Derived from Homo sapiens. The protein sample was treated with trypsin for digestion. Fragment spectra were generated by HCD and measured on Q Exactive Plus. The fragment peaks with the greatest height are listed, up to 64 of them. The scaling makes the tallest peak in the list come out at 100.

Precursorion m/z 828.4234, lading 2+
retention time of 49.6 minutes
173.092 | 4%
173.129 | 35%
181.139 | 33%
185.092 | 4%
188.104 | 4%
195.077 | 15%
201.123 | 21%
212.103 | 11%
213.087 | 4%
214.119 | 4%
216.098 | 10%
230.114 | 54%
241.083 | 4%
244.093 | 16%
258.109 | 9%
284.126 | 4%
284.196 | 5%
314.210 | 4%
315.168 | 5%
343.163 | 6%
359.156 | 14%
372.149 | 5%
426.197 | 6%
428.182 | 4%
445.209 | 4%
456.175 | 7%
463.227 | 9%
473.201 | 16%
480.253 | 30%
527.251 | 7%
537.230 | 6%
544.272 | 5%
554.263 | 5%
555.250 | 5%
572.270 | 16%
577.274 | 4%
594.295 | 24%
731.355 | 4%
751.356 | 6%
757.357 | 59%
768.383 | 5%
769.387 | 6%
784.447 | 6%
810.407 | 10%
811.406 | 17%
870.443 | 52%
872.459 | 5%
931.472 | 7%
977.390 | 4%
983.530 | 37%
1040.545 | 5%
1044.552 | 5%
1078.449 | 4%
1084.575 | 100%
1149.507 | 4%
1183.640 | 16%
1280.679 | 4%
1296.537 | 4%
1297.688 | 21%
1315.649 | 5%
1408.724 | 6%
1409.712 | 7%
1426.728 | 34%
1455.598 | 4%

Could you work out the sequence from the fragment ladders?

Converting the precursor at m/z 828.4234 (2+) to neutral mass gives 1654.832 Da.

y series, reading in from the C-terminus, initial value water plus a proton (19.018):
y1 181.139: +162.121 = R(+6.02)
y? 480.253: +299.114 = a stretch that the mass alone does not identify
y? 594.295: +114.042 = N
y? 757.357: +163.062 = Y
y? 870.443: +113.086 = L/I
y? 983.530: +113.087 = L/I
y? 1084.575: +101.045 = T
y? 1183.640: +99.065 = V
y? 1297.688: +114.048 = N
y? 1426.728: +129.040 = E
Intact peptide (MH+) less the final y ion: 229.11 = possibly Q + T (order not shown)

b ions: N-terminus first, starting mass one proton (1.007):
b2 230.114: +229.107 = possibly Q + T (order not shown)
b3 359.156: +129.042 = E
b4 473.201: +114.045 = N
b5 572.270: +99.069 = V

So far the sequence reads (229.107 Da)ENVTLLYN(299.114 Da)R[+6.0201], with masses in place of the unread parts. Mass does not tell L from I, so L stands for either.

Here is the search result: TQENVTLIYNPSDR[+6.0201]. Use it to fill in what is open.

229.107 Da is TQ, whose residues add up to 229.106.
299.114 Da is PSD, whose residues add up to 299.112.
Its calculated mass is 1654.826 Da, and the precursor gives 1654.832.

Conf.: 99%
Fragment assignments: 181.139 [y1 +R[+6.0201]], 480.253 [y4 +PSD], 594.295 [y5 +N], 757.357 [y6 +Y], 870.443 [y7 +I], 983.530 [y8 +L], 1084.575 [y9 +T], 1183.640 [y10 +V], 1297.688 [y11 +N], 1426.728 [y12 +E], 230.114 [b2 +TQ], 359.156 [b3 +E], 473.201 [b4 +N], 572.270 [b5 +V], 463.227 [y4-17], 577.274 [y5-17], 1408.724 [y12-18], 1409.712 [y12-17], 212.103 [b2-18], 213.087 [b2-17], 456.175 [b4-17], 554.263 [b5-18], 768.383 [b7-18], 544.272 [a5], 173.129 [VT-28 internal], 185.092 [PS internal], 201.123 [VT internal], 214.119 [NV internal], 216.098 [EN-28 internal], 244.093 [EN internal], 258.109 [QE internal], 314.210 [VTL internal], 315.168 [NVT internal], 343.163 [ENV internal], 372.149 [QEN internal]